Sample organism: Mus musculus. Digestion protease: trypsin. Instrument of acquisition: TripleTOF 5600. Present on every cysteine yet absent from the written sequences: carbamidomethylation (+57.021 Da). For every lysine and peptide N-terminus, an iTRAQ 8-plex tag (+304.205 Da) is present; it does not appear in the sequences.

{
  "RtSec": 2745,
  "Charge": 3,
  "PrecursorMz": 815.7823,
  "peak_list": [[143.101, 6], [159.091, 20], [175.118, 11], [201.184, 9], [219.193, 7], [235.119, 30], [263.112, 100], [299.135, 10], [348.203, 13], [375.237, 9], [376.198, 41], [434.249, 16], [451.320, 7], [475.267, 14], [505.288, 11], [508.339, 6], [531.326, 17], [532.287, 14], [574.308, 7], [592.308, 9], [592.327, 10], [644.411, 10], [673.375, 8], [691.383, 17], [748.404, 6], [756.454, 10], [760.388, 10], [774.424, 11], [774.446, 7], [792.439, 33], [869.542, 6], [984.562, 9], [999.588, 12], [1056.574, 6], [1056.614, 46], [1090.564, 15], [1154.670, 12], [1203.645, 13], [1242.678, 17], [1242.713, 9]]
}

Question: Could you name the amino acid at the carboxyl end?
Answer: Arginine [R].

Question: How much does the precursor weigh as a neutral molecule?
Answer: Subtract 1.00728 from the m/z and multiply the result by 3: 2444.325 Da.

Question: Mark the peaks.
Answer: 175.118 = y1 +R | 375.237 = y3 +SI | 531.326 = y5 +GV | 644.411 = y6 +L | 999.588 = y10 | 1056.614 = y11 +G | 1242.678 = y12 +W | 434.249 = b1 +E | 505.288 = b2 +A | 592.327 = b3 +S | 691.383 = b4 +V | 792.439 = b5 +T | 1090.564 = b8 +PSN | 1203.645 = b9 +L | 574.308 = b3-H2O | 673.375 = b4-H2O | 774.424 = b5-H2O | 299.135 = PSN internal | 159.091 = imm W

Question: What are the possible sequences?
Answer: EASVTPSNLWGGQGLLGVSIR
Estimated probability: 99%
Other contenders: none found

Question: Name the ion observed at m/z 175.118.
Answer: m/z 175.118 corresponds to y1, i.e. the last residue (R), charge 1+.